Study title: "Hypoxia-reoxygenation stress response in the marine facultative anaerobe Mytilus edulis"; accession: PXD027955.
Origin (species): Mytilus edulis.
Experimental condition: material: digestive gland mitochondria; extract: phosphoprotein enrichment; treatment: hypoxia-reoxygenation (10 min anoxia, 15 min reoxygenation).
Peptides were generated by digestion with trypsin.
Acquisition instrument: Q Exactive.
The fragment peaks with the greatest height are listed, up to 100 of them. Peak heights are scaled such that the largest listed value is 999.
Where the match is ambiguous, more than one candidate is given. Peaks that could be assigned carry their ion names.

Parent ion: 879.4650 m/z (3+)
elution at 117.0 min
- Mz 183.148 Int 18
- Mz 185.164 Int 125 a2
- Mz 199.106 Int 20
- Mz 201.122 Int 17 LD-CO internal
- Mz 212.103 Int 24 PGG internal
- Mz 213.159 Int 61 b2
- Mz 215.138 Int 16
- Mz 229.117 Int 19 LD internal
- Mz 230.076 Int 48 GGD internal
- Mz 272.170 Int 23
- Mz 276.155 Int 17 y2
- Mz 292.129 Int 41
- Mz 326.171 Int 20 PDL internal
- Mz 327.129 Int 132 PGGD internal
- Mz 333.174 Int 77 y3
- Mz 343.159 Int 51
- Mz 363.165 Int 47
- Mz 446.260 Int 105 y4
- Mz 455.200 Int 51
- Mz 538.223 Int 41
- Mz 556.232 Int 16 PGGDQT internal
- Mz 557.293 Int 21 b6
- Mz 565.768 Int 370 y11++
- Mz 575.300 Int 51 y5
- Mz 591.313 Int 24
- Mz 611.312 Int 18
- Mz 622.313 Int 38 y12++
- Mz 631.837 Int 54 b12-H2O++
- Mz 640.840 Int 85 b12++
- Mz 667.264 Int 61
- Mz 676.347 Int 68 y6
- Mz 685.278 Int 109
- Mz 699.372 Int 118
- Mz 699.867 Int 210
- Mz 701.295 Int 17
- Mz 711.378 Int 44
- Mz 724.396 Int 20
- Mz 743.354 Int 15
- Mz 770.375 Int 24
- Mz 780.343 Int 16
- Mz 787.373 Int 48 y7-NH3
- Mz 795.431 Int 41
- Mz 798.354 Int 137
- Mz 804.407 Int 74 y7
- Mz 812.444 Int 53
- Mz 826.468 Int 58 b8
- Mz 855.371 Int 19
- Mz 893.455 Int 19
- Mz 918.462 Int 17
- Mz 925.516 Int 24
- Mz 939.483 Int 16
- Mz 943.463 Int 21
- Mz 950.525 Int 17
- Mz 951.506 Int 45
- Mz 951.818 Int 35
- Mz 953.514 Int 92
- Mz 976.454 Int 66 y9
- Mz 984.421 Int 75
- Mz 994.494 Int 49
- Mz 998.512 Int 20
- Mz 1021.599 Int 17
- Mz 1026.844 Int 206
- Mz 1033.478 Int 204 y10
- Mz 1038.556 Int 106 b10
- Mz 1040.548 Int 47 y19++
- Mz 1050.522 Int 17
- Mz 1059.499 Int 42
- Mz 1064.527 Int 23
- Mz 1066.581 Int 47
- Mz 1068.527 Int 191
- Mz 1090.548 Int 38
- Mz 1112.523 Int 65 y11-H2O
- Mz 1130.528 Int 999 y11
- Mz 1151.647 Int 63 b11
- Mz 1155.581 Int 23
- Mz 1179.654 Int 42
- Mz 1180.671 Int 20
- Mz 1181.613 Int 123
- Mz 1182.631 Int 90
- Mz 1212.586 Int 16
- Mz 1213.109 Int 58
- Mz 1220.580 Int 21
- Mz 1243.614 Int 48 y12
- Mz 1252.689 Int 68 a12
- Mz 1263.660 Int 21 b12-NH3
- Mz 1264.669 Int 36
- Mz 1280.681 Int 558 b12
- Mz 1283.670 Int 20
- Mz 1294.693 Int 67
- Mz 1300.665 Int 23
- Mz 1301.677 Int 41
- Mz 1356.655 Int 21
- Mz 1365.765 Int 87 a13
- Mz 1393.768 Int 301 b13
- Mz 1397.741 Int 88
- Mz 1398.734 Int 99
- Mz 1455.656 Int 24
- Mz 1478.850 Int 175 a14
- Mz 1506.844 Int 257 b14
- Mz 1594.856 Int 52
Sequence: VLDGTALRPDLEILPGGDQTEIGEK
Posterior probability: 99%
Lower-ranked matches: none found
Modifications: none
Chemical formula: C114H190N30O41
Theoretical neutral mass: 2635.3705 Da
Mass error: +1.0 ppm
Matched intensity: 60%
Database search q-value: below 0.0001
Measured neutral mass: 2635.373 Da